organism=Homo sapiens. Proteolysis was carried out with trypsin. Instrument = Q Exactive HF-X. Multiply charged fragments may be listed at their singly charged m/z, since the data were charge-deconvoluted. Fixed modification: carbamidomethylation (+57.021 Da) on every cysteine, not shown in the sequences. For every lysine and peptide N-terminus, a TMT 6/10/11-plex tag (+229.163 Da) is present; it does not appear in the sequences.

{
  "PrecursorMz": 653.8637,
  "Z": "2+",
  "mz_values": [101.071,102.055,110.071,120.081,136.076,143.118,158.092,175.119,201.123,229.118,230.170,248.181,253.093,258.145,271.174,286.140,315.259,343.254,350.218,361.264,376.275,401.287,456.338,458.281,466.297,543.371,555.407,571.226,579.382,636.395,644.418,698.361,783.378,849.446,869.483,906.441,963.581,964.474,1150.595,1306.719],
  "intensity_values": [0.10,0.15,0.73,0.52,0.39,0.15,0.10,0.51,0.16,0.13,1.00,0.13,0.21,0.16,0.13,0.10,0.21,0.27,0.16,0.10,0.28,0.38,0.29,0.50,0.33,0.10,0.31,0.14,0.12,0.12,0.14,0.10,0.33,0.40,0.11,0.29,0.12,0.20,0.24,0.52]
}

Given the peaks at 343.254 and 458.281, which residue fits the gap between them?
That is a gap of 115.027, so it matches asparagine (N) with deamidation (residue mass 115.027).

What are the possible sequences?
IN(+0.98)EGFDLLR
Match confidence: 99%

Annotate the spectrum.
102.055 [Imm-E]; 120.081 [Imm-F]; 158.092 [y1-NH3]; 175.119 [y1]; 230.170 [intact tag]; 271.174 [y2-NH3]; 315.259 [a1]; 343.254 [b1]; 401.287 [y3]; 458.281 [b2]; 849.446 [y7]; 906.441 [b6]; 964.474 [y8]; 1306.719 [precursor]

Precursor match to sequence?
The theoretical value, m/z 653.8639, yields a relative error of -0.2 ppm.